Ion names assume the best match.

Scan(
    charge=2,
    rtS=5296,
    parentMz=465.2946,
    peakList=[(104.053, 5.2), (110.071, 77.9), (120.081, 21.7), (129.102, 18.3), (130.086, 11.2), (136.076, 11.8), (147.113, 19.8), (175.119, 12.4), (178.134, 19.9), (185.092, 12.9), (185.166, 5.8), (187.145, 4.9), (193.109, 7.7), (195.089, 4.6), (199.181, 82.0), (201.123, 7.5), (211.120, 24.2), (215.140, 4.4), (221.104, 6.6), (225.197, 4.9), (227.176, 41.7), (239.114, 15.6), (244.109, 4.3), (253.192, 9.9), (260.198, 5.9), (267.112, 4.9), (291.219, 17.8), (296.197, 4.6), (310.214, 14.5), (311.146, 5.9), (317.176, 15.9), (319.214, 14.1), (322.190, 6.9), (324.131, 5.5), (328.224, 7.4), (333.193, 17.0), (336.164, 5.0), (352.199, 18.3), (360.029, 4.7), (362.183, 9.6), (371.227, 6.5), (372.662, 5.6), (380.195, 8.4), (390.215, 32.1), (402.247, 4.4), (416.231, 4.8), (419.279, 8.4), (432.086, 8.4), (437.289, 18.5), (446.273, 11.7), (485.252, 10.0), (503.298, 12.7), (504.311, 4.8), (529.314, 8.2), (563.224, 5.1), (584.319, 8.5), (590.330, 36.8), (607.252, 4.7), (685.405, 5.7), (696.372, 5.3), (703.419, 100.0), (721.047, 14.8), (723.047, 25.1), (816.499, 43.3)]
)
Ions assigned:
y1 +K	147.113
y2 +W	333.193
y3 +G	390.215
y4 +L	503.298
y5 +S	590.330
y6 +L	703.419
y7 +L	816.499
b2 +IL	227.176
y1-H2O	129.102
y1-NH3	130.086
y6-H2O	685.405
a2	199.181
int(LS)	201.123
int(GW)	244.109
int(LSLG)	371.227
Best match: ILLSLGWK
Reliability: 99%
Other possibilities: none in contention
Modified residues: none | Formula: C46H76N10O10 | Precursor mass error: +0.1 ppm | Intensity explained: 44% | Cleavages seen: 7 of 7 | Protein: aralkylamine N-acetyltransferase (g.12878, A0A1B6FHD1) | Order not shown by the fragments: none

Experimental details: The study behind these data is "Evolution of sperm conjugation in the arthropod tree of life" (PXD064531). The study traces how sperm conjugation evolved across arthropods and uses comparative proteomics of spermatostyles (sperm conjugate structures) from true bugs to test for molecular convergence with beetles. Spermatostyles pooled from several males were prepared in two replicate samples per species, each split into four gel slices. Proteolysis: trypsin. MS instrument: Orbitrap Fusion Lumos.